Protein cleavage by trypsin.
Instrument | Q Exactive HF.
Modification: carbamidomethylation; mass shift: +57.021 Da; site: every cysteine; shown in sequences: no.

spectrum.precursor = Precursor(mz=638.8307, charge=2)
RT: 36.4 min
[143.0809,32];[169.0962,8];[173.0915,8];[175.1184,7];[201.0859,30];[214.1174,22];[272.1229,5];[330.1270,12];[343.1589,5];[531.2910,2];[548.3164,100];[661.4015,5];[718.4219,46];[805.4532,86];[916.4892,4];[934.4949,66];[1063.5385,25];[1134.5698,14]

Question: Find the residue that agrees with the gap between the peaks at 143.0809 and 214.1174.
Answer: The observed gap, 71.0365, agrees with the residue mass of alanine (A), 71.0371.

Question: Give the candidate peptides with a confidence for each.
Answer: AAAEESGLPLYR (confidence 99%)

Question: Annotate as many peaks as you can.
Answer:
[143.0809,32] b_2;[169.0962,8] none;[173.0915,8] AE-28 internal;[175.1184,7] y_1;[201.0859,30] AE internal;[214.1174,22] b_3;[272.1229,5] AAE internal;[330.1270,12] AEE internal;[343.1589,5] b_4;[531.2910,2] y_4-17;[548.3164,100] y_4;[661.4015,5] y_5;[718.4219,46] y_6;[805.4532,86] y_7;[916.4892,4] y_8-18;[934.4949,66] y_8;[1063.5385,25] y_9;[1134.5698,14] y_10